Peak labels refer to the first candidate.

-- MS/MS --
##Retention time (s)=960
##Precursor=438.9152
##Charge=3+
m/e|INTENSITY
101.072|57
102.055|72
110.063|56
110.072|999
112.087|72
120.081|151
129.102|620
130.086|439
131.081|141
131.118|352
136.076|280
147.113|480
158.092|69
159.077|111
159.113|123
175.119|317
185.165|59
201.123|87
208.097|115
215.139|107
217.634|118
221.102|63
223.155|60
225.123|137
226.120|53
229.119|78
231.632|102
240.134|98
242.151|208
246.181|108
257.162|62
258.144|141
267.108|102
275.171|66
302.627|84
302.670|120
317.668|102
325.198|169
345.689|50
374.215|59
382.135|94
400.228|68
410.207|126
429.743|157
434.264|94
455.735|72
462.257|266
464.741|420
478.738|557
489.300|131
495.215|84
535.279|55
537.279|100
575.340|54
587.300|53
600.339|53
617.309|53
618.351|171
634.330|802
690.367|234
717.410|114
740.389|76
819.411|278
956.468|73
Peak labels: 102.055 is E immonium; 110.072 is H immonium; 112.087 is R-NH3 immonium; 129.102 is y1-H2O; 130.086 is y1-NH3; 147.113 is y1; 231.632 is b4^2; 246.181 is y2; 325.198 is b3; 345.689 is b6^2; 382.135 is int DEH; 410.207 is b7^2; 434.264 is a4; 462.257 is b4; 478.738 is b8^2; 535.279 is b9^2; 575.340 is b5; 690.367 is b6; 740.389 is y6; 819.411 is b7; 956.468 is b8
Proposed sequence: RPAHLDEHLVK (near certain)
Modifications: none
Chemical formula: C58H95N19O16
Share of listed intensity explained: 46%
From protein: Uridine phosphorylase 1 (EmuJ_000734400, A0A068Y5H2)
Protein positions: 216-226
Protein's organism: Echinococcus multilocularis

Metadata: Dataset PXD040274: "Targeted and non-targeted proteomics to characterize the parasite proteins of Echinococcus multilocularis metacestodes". Organism: Echinococcus multilocularis. The sample: material: metacestode vesicle tissue; method: nanoLC C18, Q Exactive, data-dependent label-free. The protease here was trypsin. Fragmented using HCD.